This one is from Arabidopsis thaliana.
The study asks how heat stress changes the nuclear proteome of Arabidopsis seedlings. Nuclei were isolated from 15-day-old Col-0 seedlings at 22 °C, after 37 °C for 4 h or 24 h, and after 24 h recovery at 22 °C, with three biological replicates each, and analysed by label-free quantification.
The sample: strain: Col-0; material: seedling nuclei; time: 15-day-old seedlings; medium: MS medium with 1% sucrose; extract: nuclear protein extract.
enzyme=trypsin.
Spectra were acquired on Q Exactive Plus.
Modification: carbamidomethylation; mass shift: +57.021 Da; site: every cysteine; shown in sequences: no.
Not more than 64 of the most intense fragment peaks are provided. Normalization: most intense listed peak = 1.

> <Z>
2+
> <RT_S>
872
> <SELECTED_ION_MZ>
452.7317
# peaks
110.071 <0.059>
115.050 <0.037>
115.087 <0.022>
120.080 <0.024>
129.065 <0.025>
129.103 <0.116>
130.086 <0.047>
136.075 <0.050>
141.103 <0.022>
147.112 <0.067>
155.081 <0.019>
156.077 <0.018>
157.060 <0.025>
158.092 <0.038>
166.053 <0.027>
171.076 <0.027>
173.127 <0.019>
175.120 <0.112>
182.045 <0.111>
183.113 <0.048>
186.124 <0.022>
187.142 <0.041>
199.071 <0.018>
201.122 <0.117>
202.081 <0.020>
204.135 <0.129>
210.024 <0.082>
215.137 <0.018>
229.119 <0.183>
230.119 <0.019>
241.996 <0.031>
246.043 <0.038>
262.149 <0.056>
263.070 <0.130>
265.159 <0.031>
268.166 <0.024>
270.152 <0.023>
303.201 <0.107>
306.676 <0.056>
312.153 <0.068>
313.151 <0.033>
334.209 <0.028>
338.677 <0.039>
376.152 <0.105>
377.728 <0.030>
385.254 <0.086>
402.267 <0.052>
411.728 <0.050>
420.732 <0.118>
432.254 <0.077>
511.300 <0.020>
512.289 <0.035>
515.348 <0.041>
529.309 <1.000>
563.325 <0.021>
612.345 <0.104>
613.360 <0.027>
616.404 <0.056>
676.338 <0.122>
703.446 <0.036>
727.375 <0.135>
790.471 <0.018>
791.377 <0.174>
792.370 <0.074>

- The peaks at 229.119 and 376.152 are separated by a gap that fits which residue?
  The gap equals 147.033 and corresponds to methionine (M) with oxidation, which has a residue mass of 147.035.

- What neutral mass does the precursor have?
  903.449 Da, the result of (m/z minus 1.00728) times 2.

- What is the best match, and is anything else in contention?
  1. IDM[Oxidation]PGLSR: 0.99

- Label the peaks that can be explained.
  int. PG = 155.08 | y1-NH3 = 158.09 | y1 = 175.12 | a2 = 201.12 | b2 = 229.12 | y2 = 262.15 | int. DM[Oxidation] = 263.07 | y5^2 = 265.16 | int. PGL = 268.17 | y6-CH4SO^2 = 306.68 | b3-CH4SO = 312.15 | y6^2 = 338.68 | b3 = 376.15 | parent-CH4SO^2 = 420.73 | y4 = 432.25 | y5-H2O = 511.30 | y5-NH3 = 512.29 | y5 = 529.31 | y6-CH4SO = 612.35 | y6 = 676.34 | y7-CH4SO = 727.38 | y7 = 791.38

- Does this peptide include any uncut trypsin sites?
  Zero missed sites.

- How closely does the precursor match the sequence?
  Theoretical m/z 452.7315; mass error +0.5 ppm.